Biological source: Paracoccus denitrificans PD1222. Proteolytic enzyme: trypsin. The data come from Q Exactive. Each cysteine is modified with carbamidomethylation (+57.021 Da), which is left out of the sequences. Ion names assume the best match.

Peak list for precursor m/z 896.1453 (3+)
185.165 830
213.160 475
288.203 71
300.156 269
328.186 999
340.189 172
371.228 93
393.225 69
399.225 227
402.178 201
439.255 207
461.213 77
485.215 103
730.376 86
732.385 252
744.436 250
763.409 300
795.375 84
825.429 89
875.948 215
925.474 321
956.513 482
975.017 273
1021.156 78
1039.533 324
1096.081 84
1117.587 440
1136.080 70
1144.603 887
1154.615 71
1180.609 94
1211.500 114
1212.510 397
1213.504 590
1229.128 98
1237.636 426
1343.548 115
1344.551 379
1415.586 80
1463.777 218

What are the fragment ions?
y7+ = 744.44, y9+ = 956.51, y13+ = 1463.78, y13++ = 732.39, y15++ = 825.43, y16++ = 875.95, y17++ = 925.47, y18++ = 975.02, y19++ = 1039.53, y20++ = 1096.08, y21++ = 1144.60, y23++ = 1237.64, b2+ = 213.16, b3+ = 328.19, b4+ = 399.23, y21-NH3++ = 1136.08, y23-NH3++ = 1229.13, a2+ = 185.17, a4+ = 371.23, internal LDA = 300.16, internal PIE = 340.19, internal PIEV = 439.26

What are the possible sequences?
VLDAPIEVVTADHQNKPDIASNIAR
Confidence: 0.99
Also possible: none

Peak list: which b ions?
b2, b3 and b4.

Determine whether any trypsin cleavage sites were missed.
The peptide contains none.